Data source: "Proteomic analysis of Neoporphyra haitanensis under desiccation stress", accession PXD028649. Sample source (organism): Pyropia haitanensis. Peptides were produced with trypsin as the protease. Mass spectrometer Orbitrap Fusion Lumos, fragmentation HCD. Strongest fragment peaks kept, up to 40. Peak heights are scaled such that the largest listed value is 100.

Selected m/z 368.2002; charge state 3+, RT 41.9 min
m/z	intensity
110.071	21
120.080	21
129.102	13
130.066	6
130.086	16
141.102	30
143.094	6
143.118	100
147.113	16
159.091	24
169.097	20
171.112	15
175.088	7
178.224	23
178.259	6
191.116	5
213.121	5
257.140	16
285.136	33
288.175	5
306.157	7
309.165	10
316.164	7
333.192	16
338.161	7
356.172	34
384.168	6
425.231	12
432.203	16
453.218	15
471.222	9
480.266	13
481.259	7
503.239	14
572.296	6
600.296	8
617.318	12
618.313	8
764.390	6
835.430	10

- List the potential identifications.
  AVPAFHFWK
Match probability: 0.99

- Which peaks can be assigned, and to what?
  {"y1": 147.11, "y2": 333.19, "y3": 480.27, "y4": 617.32, "y4 2+": 309.17, "y5": 764.39, "y6": 835.43, "b2": 171.11, "y1-H2O": 129.10, "y1-NH3": 130.09, "y2-NH3": 316.16, "y4-NH3": 600.30, "a2": 143.12, "int(PA-CO)": 141.10, "int(PA)": 169.10, "int(FH-CO)": 257.14, "int(FH)": 285.14, "int(AFH)": 356.17, "int(FHF)": 432.20, "int(AFHF)": 503.24, "imm H": 110.07, "imm F": 120.08, "imm W": 159.09}

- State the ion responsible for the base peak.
  m/z 143.118 is identified as a2, representing the first 2 residues (AV), charge 1+, minus CO.

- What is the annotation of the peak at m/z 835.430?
  m/z 835.430 is labelled y6, which refers to the last 6 residues (AFHFWK), charge 1+.